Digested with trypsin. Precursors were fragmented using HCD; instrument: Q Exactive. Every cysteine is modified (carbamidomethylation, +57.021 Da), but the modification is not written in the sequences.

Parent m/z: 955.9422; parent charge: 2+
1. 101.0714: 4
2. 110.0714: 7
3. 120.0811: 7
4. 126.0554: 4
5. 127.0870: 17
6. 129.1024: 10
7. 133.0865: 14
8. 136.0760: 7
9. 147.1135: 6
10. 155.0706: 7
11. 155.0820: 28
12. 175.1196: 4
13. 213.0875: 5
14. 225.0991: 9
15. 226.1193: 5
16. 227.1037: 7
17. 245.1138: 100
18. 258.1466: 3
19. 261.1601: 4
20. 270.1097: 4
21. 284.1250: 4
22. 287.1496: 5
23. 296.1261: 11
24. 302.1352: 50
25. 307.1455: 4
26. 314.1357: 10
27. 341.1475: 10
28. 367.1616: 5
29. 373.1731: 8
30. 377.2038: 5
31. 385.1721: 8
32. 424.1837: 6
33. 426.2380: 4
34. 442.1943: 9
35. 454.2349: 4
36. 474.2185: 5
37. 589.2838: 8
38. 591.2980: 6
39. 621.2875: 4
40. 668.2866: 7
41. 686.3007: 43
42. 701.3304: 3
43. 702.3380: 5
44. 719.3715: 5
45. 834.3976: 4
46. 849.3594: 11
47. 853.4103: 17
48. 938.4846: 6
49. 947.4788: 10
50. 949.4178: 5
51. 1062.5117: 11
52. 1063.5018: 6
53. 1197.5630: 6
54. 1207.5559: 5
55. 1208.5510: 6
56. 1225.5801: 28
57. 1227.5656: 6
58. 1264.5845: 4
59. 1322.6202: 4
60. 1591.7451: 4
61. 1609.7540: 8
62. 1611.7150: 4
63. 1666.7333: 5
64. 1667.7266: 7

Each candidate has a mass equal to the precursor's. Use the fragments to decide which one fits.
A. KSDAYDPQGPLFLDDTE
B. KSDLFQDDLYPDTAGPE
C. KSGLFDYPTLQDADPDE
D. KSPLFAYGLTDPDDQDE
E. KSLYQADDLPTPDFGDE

B. Series b and y, matched ions: 0 for A, 14 for B, 0 for C, 0 for D and 1 for E.

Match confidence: 99%
Assigned peaks: 101.0714 [imm. Q], 120.0811 [imm. F], 127.0870 [internal GP-CO], 136.0760 [imm. Y], 155.0820 [internal GP], 213.0875 [internal PD], 226.1193 [internal AGP], 227.1037 [y2-H2O+], 245.1138 [y2+], 261.1601 [internal LF], 284.1250 [y3-H2O+], 302.1352 [y3+], 314.1357 [b3-NH3+], 373.1731 [y4+], 385.1721 [internal PDTA], 426.2380 [b4-H2O+], 442.1943 [internal PDTAG], 474.2185 [y5+], 668.2866 [y7-H2O+], 686.3007 [y7+], 702.3380 [b6-NH3+], 719.3715 [b6+], 834.3976 [b7+], 849.3594 [y8+], 949.4178 [b8+], 1062.5117 [b9+], 1207.5559 [b10-H2O+], 1208.5510 [b10-NH3+], 1225.5801 [b10+], 1322.6202 [b11+], 1591.7451 [b14-H2O+], 1609.7540 [b14+], 1666.7333 [b15+], 1667.7266 [b15+ 13C]